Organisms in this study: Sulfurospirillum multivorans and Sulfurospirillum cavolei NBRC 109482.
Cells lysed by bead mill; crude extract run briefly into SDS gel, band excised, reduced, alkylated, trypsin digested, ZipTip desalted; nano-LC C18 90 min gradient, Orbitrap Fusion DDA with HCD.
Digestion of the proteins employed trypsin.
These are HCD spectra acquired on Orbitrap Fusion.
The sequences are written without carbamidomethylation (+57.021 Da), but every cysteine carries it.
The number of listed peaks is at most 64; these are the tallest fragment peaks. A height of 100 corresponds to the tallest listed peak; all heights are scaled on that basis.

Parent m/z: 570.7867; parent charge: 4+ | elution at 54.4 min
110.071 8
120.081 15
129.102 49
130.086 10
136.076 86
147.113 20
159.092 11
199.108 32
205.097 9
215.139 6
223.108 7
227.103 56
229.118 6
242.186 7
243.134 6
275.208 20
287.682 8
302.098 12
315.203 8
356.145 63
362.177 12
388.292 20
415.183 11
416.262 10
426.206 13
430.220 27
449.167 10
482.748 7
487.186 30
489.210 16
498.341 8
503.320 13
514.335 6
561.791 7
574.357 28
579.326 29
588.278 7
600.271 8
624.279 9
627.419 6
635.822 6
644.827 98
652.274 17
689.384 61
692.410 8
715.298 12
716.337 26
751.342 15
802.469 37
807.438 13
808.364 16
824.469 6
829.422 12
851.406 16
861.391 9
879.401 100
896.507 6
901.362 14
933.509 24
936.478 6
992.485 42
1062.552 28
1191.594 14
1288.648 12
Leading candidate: YSTHYVGAIPEEMIDADIKK
P(correct): 99%
Could also be: none
Elemental formula: C102H158N24O33S
Monoisotopic mass: 2279.1144 Da
Backbone bonds with an ion: 16 of 19
Source protein: Thiol-disulfide oxidoreductase ResA-like protein (SMUL_1122, A0AA86AMX0)
Position in protein: 161-180
Annotated peaks:
110.071 8 H immonium
120.081 15 ?
129.102 49 y1-18
130.086 10 y1-17
136.076 86 Y immonium
147.113 20 y1
159.092 11 ?
199.108 32 int. PE-28
205.097 9 ?
215.139 6 ?
223.108 7 a2
227.103 56 int. PE
229.118 6 int. ID
242.186 7 int. IK
243.134 6 ?
275.208 20 y2
287.682 8 y5(2+)
302.098 12 int. DAD
315.203 8 ?
356.145 63 int. PEE
362.177 12 ?
388.292 20 y3
415.183 11 int. IDAD
416.262 10 ?
426.206 13 ?
430.220 27 y11(3+)
449.167 10 ?
482.748 7 ?
487.186 30 int. PEEM
489.210 16 b4
498.341 8 ?
503.320 13 y4
514.335 6 ?
561.791 7 ?
574.357 28 y5
579.326 29 ?
588.278 7 ?
600.271 8 int. PEEMI
624.279 9 a5
627.419 6 ?
635.822 6 y11-18(2+)
644.827 98 y11(2+)
652.274 17 b5
689.384 61 y6
692.410 8 ?
715.298 12 int. PEEMID
716.337 26 ?
751.342 15 b6
802.469 37 y7
807.438 13 ?
808.364 16 b7
824.469 6 ?
829.422 12 ?
851.406 16 a8
861.391 9 b8-18
879.401 100 b8
896.507 6 ?
901.362 14 ?
933.509 24 y8
936.478 6 ?
992.485 42 b9
1062.552 28 y9
1191.594 14 y10
1288.648 12 y11